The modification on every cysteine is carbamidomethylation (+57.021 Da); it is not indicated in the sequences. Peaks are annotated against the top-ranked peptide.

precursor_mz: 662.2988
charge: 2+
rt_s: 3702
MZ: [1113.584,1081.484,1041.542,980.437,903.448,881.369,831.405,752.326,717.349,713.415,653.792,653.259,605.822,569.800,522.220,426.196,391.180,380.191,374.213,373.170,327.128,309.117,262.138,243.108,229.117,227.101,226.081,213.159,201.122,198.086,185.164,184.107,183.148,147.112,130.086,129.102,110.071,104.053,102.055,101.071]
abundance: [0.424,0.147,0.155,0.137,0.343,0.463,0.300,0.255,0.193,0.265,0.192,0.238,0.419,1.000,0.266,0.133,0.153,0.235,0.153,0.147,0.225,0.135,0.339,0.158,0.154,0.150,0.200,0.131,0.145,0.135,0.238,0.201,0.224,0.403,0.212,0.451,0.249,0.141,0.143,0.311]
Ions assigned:
147.112	y(1) +K
262.138	y(2) +D
391.180	y(3) +E
522.220	y(4) +M
653.259	y(5) +M
752.326	y(6) +V
881.369	y(7) +E
980.437	y(8) +V
1081.484	y(9) +T
243.108	b(2) +QN
129.102	y(1)-18
130.086	y(1)-17
373.170	y(3)-18
226.081	b(2)-17
327.128	b(3)-17
426.196	b(4)-17
101.071	a(1)
201.122	internal-TV
229.117	internal-VE
102.055	Imm-E
104.053	Imm-M
ID: QNTVEVMMEDK, 99%
Modified residues: none; Elemental formula: C53H90N14O21S2; Error: -1.2 ppm; Backbone bonds with an ion: 9 of 10; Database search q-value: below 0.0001; Protein: Filamin B (FLNB, A0A671XTP3); Organism: Sparus aurata; Precursor neutral mass: 1322.583 Da

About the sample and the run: Source organism: Sparus aurata. Experimental condition: material: skin mucus; treatment: hypoxia. The sample was digested using trypsin. Acquisition instrument: Q Exactive.